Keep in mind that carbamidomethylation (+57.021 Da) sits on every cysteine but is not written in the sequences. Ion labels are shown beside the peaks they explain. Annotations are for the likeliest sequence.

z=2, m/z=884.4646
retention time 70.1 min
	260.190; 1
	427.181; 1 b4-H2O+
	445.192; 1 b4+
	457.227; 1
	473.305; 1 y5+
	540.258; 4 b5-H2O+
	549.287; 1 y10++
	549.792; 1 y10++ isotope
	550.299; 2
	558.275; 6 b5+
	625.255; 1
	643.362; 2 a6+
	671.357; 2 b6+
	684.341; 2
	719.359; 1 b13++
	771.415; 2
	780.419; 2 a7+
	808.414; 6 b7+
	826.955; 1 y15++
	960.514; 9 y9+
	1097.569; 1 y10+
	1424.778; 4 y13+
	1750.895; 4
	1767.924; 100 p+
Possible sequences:
* N[+0.9840]LDTLLHPQFDAAALK | 98%
Elemental formula: C80H126N20O25
Calculated mass: 1766.9203 Da
Explained intensity: 92%
Cleavages seen: 8 of 15
Order not fixed by the main ion series: L2-D3, P8-D11, A14-K16

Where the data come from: Digestion enzyme: trypsin.